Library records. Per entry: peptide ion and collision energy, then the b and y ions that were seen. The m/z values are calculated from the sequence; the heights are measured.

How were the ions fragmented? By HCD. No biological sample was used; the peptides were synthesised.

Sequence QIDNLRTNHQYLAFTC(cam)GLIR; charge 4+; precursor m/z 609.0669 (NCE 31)
175.119 27 y(1)
242.150 4 b(2)
288.203 17 y(2)
309.673 15 y(5)++
360.197 13 y(6)++
401.287 12 y(3)
433.731 3 y(7)++
458.309 82 y(4)
461.897 3 b(11)+++
493.591 18 y(12)+++
499.592 3 b(12)+++
546.781 13 b(9)++
610.810 28 b(10)++
618.339 100 y(5)
692.342 34 b(11)++
719.387 78 y(6)
731.372 10 y(18)+++
739.882 15 y(12)++
748.884 35 b(12)++
784.402 43 b(13)++
866.455 42 y(7)
937.492 44 y(8)
1050.576 18 y(9)
1213.640 4 y(10)

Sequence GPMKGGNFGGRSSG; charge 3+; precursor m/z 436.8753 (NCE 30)
155.081 11 b(2)
260.627 4 y(6)++
286.122 3 b(3)
321.655 2 b(7)++
334.162 6 y(7)++
406.204 2 y(4)
414.217 3 b(4)
463.226 29 y(5)
471.238 1 b(5)
512.252 12 y(11)++
520.247 100 y(6)
528.260 5 b(6)
530.261 2 b(11)++
577.772 19 y(12)++
626.299 3 y(13)++
642.303 22 b(7)
667.316 14 y(7)
838.380 1 y(9)
895.402 11 y(10)

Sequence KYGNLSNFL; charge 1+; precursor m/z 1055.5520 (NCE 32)
279.170 14 y(2)
463.230 42 b(4)
576.314 100 b(5)
663.346 77 b(6)
777.389 71 b(7)
924.457 100 b(8)
927.457 20 y(8)

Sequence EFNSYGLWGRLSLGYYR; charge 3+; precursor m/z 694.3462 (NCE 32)
175.119 8 y(1)
277.118 7 b(2)
338.182 1 y(2)
391.161 2 b(3)
501.246 1 y(3)
514.288 2 y(8)++
542.799 22 y(9)++
558.267 9 y(4)
635.838 37 y(10)++
671.351 5 y(5)
692.380 13 y(11)++
720.891 100 y(12)++
758.383 6 y(6)
802.423 40 y(13)++
845.939 37 y(14)++
871.467 5 y(7)
902.960 47 y(15)++
976.494 2 y(16)++